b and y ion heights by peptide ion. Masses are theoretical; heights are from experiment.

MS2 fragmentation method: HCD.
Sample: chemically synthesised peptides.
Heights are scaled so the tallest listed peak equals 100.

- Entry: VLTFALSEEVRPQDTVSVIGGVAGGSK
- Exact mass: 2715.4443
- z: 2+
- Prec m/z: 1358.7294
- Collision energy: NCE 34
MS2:
1627.876  6 (y17)
1585.822  18 (b14)
1471.775  10 (y16)
1246.664  30 (y14)
1245.684  13 (b11)
931.521  16 (y11)
844.489  5 (y10)
745.420  37 (y9)
645.397  6 (b6)
632.336  93 (y8)
575.315  32 (y7)
532.313  17 (b5)
518.293  16 (y6)
419.225  100 (y5)
348.188  79 (y4)
314.207  19 (b3)
291.166  24 (y3)
234.145  18 (y2)
213.160  24 (b2)
147.113  17 (y1)

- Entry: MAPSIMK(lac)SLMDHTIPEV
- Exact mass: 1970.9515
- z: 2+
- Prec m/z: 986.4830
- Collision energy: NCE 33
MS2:
1769.881  2 (y15)
1672.828  2 (y14)
1628.784  6 (b14)
1585.796  4 (y13)
1515.700  16 (b13)
1472.712  10 (y12)
1414.653  7 (b12)
1341.672  9 (y11)
1277.594  3 (b11)
1141.556  10 (y10)
1031.526  2 (b9)
918.442  3 (b8)
831.410  5 (b7)
793.402  7 (y13++)
695.372  2 (y6)
631.294  2 (b6)
500.254  5 (b5)
457.266  3 (y4)
387.170  3 (b4)
344.182  100 (y3)
300.138  4 (b3)
247.129  11 (y2)
203.085  7 (b2)

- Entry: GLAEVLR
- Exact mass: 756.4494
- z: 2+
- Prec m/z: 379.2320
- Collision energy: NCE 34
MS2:
516.314  100 (y4)
470.261  2 (b5)
387.271  42 (y3)
371.193  7 (b4)
288.203  1 (y2)
242.150  13 (b3)
175.119  82 (y1)
171.113  7 (b2)

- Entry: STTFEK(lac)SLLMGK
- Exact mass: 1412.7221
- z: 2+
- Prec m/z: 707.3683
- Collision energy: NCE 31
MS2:
1225.650  35 (y10)
1210.602  5 (b10)
1124.602  28 (y9)
1079.562  6 (b9)
977.534  54 (y8)
853.394  7 (b7)
848.491  38 (y7)
766.362  13 (b6)
663.852  4 (y11++)
648.375  25 (y6)
613.328  2 (y10++)
605.805  2 (b10++)
562.805  7 (y9++)
561.343  31 (y5)
489.270  10 (y8++)
448.259  53 (y4)
437.203  26 (b4)
335.175  71 (y3)
204.134  93 (y2)
189.087  56 (b2)
147.113  100 (y1)

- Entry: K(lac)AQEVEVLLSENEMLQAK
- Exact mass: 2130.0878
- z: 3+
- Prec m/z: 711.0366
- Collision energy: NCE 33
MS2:
1049.493  100 (y9)
969.525  26 (b8)
962.461  31 (y8)
856.441  71 (b7)
833.419  52 (y7)
757.373  99 (b6)
719.376  27 (y6)
628.330  27 (b5)
590.333  33 (y5)
529.262  33 (b4)
459.293  24 (y4)
400.219  43 (b3)
379.190  14 (b6++)
346.208  33 (y3)
272.160  28 (b2)
218.150  31 (y2)
147.113  43 (y1)

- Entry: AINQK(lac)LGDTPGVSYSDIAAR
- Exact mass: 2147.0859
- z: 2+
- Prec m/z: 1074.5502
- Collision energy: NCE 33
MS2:
1721.870  10 (y16)
1521.754  39 (y15)
1408.670  77 (y14)
1351.649  11 (y13)
1236.622  39 (y12)
1135.574  100 (y11)
1038.521  10 (y10)
981.500  7 (y9)
882.432  33 (y8)
795.400  9 (y7)
761.381  6 (y15++)
740.430  5 (b6)
632.336  7 (y6)
627.346  26 (b5)
545.304  4 (y5)
430.277  28 (y4)
427.230  10 (b4)
317.193  11 (y3)
299.171  15 (b3)
246.156  5 (y2)
185.128  18 (b2)
175.119  32 (y1)

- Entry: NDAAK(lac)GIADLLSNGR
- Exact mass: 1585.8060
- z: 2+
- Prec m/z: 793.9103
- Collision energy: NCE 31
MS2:
1286.706  1 (y12)
1215.669  2 (y11)
1015.553  8 (y10)
958.532  3 (y9)
928.437  1 (b9)
845.448  10 (y8)
813.410  2 (b8)
774.410  14 (y7)
679.375  1 (y13++)
659.383  3 (y6)
572.267  2 (b5)
546.299  11 (y5)
464.722  2 (b9++)
433.215  10 (y4)
372.151  4 (b4)
301.114  15 (b3)
232.140  100 (y2)
230.077  7 (b2)
175.119  54 (y1)

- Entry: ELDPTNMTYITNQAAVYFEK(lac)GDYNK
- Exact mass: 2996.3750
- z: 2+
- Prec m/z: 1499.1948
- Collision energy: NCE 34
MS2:
1932.934  4 (y16)
1819.850  17 (y15)
1718.802  10 (y14)
1604.759  5 (y13)
1476.701  22 (y12)
1405.663  37 (y11)
1334.626  32 (y10)
1235.558  100 (y9)
1178.540  4 (b10)
1072.495  67 (y8)
1065.456  10 (b9)
925.426  52 (y7)
902.392  16 (b8)
801.345  19 (b7)
796.384  87 (y6)
670.304  5 (b6)
596.267  74 (y5)
556.261  5 (b5)
539.246  25 (y4)
424.219  42 (y3)
358.161  8 (b3)
261.156  25 (y2)
147.113  9 (y1)

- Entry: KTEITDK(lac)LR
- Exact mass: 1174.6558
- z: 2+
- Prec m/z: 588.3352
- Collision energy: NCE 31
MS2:
1047.568  73 (y8)
1001.551  6 (b8)
946.520  49 (y7)
817.478  70 (y6)
704.394  100 (y5)
688.351  12 (b6)
603.346  29 (y4)
488.319  82 (y3)
472.277  43 (b4)
359.193  30 (b3)
302.177  60 (y4++)
288.203  52 (y2)
230.150  44 (b2)
175.119  97 (y1)

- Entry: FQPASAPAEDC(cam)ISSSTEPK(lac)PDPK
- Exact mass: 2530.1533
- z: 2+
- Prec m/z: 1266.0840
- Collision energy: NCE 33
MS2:
1244.600  30 (y11)
1157.568  13 (y10)
753.414  57 (y6)
456.245  41 (y4)
373.187  9 (b3)
276.134  57 (b2)
244.166  100 (y2)
147.113  7 (y1)

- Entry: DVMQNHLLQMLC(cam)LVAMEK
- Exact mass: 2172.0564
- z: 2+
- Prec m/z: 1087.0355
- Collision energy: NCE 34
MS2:
1699.869  10 (y14)
1695.838  13 (b14)
1596.770  14 (b13)
1585.826  18 (y13)
1483.685  38 (b12)
1448.767  16 (y12)
1335.683  52 (y11)
1323.655  43 (b11)
1222.599  20 (y10)
1210.571  48 (b10)
1094.541  11 (y9)
1079.530  63 (b9)
963.500  17 (y8)
951.472  61 (b8)
949.461  12 (b16++)
850.416  28 (y7)
838.388  65 (b7)
742.346  12 (b12++)
725.304  58 (b6)
690.385  8 (y6)
662.331  9 (b11++)
605.789  40 (b10++)
588.245  14 (b5)
577.301  30 (y5)
540.269  34 (b9++)
478.233  100 (y4)
474.202  13 (b4)
407.196  56 (y3)
346.143  18 (b3)
276.155  39 (y2)
215.103  21 (b2)
147.113  36 (y1)

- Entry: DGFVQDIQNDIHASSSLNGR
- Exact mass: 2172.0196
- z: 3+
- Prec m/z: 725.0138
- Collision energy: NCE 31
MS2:
1382.634  2 (b12)
1270.613  5 (y12)
1132.491  1 (b10)
1041.544  6 (y10)
1029.504  2 (y19++)
1017.464  2 (b9)
928.460  29 (y9)
927.459  17 (y17++)
903.421  1 (b8)
877.924  34 (y16++)
813.895  28 (y15++)
791.401  36 (y8)
775.362  2 (b7)
756.382  34 (y14++)
727.339  2 (b13++)
720.363  26 (y7)
699.840  21 (y13++)
691.820  22 (b12++)
662.278  5 (b6)
635.810  11 (y12++)
633.331  17 (y6)
578.789  10 (y11++)
547.251  1 (b5)
546.299  11 (y5)
521.275  6 (y10++)
464.733  7 (y9++)
459.267  17 (y4)
419.193  18 (b4)
320.124  100 (b3)
232.140  4 (y2)
175.119  73 (y1)
173.056  20 (b2)

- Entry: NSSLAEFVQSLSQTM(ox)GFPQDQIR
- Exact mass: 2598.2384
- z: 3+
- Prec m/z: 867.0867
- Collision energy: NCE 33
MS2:
1623.780  3 (y14)
1536.748  2 (y13)
1423.663  8 (y12)
1336.631  3 (y11)
1208.573  10 (y10)
1107.525  11 (y9)
1063.505  2 (b10)
976.473  2 (b9)
960.490  34 (y8)
903.468  9 (y7)
848.415  4 (b8)
756.400  100 (y6)
749.346  5 (b7)
659.347  6 (y5)
602.278  5 (b6)
531.289  8 (y4)
473.235  3 (b5)
416.262  11 (y3)
402.198  3 (b4)
378.704  14 (y6++)
330.177  2 (y5++)
289.114  4 (b3)
288.203  6 (y2)
266.148  1 (y4++)
202.082  17 (b2)
175.119  14 (y1)

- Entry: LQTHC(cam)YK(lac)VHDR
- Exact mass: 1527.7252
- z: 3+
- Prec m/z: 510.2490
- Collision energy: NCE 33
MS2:
889.453  48 (y6)
726.389  44 (y5)
526.273  73 (y4)
427.205  100 (y3)
363.698  10 (y5++)
343.198  6 (b3)
290.146  33 (y2)
263.640  10 (y4++)
242.150  37 (b2)
214.106  23 (y3++)
175.119  66 (y1)